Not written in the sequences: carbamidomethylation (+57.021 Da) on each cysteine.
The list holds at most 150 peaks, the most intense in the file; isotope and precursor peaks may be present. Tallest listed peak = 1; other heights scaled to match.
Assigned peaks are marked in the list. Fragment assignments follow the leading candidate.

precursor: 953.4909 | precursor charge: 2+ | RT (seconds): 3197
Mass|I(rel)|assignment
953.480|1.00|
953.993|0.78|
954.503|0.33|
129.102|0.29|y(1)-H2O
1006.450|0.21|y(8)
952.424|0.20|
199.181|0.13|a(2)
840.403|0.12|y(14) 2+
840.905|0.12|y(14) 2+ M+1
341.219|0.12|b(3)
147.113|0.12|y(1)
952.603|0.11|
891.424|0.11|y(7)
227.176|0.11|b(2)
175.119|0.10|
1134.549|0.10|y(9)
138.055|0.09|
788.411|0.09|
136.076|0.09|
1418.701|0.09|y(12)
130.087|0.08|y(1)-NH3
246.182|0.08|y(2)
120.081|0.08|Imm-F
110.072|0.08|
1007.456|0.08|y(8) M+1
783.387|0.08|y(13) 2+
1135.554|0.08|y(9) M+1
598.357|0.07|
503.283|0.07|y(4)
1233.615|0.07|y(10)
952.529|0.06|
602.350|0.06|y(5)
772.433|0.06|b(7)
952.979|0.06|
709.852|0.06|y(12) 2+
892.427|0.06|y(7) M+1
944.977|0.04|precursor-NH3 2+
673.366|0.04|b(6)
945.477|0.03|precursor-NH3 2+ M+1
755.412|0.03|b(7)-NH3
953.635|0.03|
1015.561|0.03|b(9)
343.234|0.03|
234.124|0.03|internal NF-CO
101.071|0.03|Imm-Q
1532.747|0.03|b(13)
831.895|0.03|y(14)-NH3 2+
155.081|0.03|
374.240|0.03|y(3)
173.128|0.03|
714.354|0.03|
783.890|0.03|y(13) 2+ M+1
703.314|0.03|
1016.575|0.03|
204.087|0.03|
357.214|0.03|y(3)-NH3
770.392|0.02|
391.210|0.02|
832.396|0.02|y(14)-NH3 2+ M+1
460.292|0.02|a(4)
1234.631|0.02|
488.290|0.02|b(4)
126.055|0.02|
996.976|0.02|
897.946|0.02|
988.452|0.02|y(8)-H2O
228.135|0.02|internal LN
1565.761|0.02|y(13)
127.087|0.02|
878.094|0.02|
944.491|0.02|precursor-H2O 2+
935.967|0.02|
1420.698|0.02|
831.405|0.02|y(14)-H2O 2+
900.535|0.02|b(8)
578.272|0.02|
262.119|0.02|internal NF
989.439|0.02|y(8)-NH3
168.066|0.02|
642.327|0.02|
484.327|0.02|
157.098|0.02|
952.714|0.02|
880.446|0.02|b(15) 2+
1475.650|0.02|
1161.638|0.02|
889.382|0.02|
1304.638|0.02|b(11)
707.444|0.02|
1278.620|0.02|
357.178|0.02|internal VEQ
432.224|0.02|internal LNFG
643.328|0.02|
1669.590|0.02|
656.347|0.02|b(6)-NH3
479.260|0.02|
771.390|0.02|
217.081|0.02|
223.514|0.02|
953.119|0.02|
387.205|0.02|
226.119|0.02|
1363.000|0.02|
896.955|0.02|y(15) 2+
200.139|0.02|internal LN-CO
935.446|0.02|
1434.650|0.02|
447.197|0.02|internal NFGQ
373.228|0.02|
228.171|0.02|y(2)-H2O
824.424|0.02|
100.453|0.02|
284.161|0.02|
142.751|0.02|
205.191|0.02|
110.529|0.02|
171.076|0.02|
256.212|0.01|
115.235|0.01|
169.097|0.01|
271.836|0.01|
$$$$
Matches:
  ILNFGQVKN[Deamidated]CEVEQVK (0.99)
Mods: deamidation on N9 | Formula: C83H136N22O27S | Theoretical neutral mass: 1904.9666 Da | Explained intensity: 43% | Backbone bonds with an ion: 13 of 15 | Protein: Phosphatidylserine decarboxylase proenzyme, mitochondrial (PISD, Q9UG56) | Neutral mass: 1904.967 Da

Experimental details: Organism(s): Homo sapiens. Conditions of this sample: material: kidney tissue; method: LC-MS/MS, Q Exactive HF. Proteins were digested with trypsin. The fragments were produced by HCD.